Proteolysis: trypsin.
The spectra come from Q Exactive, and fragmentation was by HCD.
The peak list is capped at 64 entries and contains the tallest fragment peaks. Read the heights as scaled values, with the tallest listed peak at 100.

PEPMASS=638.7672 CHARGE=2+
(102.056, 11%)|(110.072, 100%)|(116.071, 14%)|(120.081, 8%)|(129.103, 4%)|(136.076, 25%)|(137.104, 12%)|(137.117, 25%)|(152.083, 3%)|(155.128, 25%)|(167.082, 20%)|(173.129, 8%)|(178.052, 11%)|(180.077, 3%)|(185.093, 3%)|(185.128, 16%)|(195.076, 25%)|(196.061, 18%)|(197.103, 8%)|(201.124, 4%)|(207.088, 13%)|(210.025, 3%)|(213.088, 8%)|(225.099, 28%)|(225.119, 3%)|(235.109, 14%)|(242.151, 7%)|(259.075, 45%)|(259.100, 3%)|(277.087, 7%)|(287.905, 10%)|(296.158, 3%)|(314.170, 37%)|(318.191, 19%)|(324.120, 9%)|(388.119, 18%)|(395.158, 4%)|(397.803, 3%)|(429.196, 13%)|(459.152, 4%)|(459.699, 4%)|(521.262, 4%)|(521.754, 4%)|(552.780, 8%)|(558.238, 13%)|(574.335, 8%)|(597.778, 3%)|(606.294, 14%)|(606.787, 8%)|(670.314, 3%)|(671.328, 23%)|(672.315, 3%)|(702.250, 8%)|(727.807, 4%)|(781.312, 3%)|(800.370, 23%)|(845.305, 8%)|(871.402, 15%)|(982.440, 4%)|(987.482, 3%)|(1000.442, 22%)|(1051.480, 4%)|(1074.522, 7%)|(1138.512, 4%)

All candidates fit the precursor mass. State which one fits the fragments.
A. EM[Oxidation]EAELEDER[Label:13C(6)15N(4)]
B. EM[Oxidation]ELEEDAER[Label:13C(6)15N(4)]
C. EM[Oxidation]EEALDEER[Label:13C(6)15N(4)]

Answer: A

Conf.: 99%
Ion assignments:
| m/z | ion |
|---|---|
| 259.075 | b2-H2O |
| 314.170 | y2 |
| 671.328 | y5 |
| 800.370 | y6 |
| 1000.442 | y8 |
| 388.119 | b3-H2O |
| 185.128 | y1 |
| 871.402 | y7 |
| 558.238 | y4 |
| 429.196 | y3 |
| 102.056 | a1 |
| 213.088 | b2-CH4SO |
| 277.087 | b2 |
| 459.152 | b4-H2O |
| 982.440 | y8-H2O |
| 296.158 | y2-H2O |